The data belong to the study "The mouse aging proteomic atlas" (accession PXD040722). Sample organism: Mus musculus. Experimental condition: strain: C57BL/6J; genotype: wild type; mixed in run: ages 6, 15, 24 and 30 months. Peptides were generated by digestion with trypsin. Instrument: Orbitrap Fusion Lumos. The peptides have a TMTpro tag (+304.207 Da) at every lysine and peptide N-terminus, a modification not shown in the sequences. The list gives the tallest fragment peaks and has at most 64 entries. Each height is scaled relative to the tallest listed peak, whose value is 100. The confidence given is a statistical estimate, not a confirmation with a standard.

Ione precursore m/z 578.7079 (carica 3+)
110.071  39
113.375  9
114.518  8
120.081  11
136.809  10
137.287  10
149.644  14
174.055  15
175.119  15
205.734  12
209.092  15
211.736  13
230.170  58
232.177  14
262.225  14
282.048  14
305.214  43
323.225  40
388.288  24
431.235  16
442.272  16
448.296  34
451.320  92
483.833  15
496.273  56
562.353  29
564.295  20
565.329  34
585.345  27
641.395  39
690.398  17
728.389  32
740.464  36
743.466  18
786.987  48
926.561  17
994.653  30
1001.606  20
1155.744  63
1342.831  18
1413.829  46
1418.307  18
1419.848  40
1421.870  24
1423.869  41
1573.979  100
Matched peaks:
mz,ion
451.320,y1
305.214,tag ion
641.395,y2
740.464,y3
448.296,b3++
994.653,b4
926.561,y5
Rank 1: KASVVW[+3.9949]K
Match probability: 90%
Modified residues: oxidation to kynurenine on W6 | Molecular formula: C62[13C]21H139N13[15N]6O19 | Theoretical neutral mass: 1733.1021 Da | Precursor mass error: -0.1 ppm | Matched intensity: 22% | Bond coverage: 5 of 6 | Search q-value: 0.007 | Protein: Obscurin (Obscn, A2AAJ9) | Location: 4773-4779 | Measured neutral mass: 1733.102 Da